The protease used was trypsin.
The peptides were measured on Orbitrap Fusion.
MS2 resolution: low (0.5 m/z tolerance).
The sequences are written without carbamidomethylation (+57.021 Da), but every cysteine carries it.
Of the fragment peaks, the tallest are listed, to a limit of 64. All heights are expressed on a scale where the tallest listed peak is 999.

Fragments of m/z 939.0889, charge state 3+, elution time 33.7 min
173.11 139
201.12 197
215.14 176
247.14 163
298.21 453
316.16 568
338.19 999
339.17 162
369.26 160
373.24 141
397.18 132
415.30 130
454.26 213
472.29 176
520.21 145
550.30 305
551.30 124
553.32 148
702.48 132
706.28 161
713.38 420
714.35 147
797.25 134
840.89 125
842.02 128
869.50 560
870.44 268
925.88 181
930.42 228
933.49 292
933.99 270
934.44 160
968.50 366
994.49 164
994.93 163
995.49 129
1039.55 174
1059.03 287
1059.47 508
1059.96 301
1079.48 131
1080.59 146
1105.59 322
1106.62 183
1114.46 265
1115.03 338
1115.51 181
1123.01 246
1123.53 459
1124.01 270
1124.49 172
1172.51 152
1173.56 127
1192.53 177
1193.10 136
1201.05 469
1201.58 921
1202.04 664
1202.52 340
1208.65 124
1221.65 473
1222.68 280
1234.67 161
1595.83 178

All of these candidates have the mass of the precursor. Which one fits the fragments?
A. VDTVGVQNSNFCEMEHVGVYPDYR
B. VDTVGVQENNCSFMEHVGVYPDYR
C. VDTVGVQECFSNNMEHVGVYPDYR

Candidate C.

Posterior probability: 0.99
Annotation: 215.14: b2, 298.21: b3-H2O, 316.16: b3, 338.19: y2, 397.18: b4-H2O, 415.30: b4, 454.26: b5-H2O, 472.29: b5, 550.30: y4, 551.30: y4 13C, 553.32: b6-H2O or y9++, 713.38: y5, 714.35: y5 13C, 797.25: y13++, 840.89: y14++, 869.50: y7, 870.44: y7 13C, 933.49: precursor-H2O+++, 968.50: y8, 994.49: y16++, 1059.03: y17++, 1105.59: y9, 1106.62: y9 13C, 1123.01: y18++, 1172.51: y19++, 1201.05: y20++, 1234.67: y10